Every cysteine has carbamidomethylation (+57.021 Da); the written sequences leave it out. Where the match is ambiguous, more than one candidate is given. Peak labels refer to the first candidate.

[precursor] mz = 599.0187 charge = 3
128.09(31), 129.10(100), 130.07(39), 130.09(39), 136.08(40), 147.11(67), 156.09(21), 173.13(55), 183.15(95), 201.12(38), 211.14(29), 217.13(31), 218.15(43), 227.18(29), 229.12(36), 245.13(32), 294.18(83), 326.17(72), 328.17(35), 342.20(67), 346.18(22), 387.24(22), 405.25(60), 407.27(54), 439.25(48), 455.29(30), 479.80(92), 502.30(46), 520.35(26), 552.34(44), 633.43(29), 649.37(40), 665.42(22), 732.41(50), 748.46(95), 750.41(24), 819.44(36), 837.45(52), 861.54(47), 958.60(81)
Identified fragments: 147.11: y1 +K | 294.18: y2 +F | 407.27: y3 +L | 520.35: y4 +L | 633.43: y5 +L | 748.46: y6 +D | 861.54: y7 +I | 958.60: y8 +P | 479.80: y8²⁺ | 405.25: b3 +KLY | 502.30: b4 +P | 649.37: b5 +F | 837.45: b7 +TS | 129.10: y1-H2O | 130.09: y1-NH3 | 387.24: b3-H2O | 732.41: b6-H2O | 819.44: b7-H2O | 183.15: internal PI-CO | 201.12: internal ID-CO | 211.14: internal PI | 217.13: internal PF-CO | 227.18: internal LL | 229.12: internal ID | 245.13: internal PF | 326.17: internal PID | 328.17: internal PFT-H2O | 342.20: internal IDL | 346.18: internal PFT | 439.25: internal PIDL | 455.29: internal IDLL | 552.34: internal PIDLL | 665.42: internal PIDLLL | 136.08: imm(Y)
Leading candidate: KLYPFTSPIDLLLFK - 99%
Modifications: none; Elemental formula: C90H139N17O21; Calculated mass: 1794.0331 Da; Precursor mass error: +0.6 ppm; Share of listed intensity explained: 89%; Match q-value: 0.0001; Species: Acetivibrio thermocellus; Measured neutral mass: 1794.034 Da; Residues the ladder does not order: K1-Y3, T6-S7

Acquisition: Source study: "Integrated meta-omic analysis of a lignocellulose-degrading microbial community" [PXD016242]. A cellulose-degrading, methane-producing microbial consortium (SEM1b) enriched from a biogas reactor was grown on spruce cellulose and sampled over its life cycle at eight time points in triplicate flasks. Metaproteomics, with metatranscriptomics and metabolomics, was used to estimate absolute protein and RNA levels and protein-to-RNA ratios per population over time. Sample conditions: organism: SEM1b microbial consortium (Ruminiclostridium thermocellum, Coprothermobacter proteolyticus, Methanothermobacter thermautotrophicus and others); material: cells from culture; medium: spruce cellulose medium; time: 23 h. Cleaved with trypsin. Spectra were acquired by HCD fragmentation; the instrument was Q Exactive.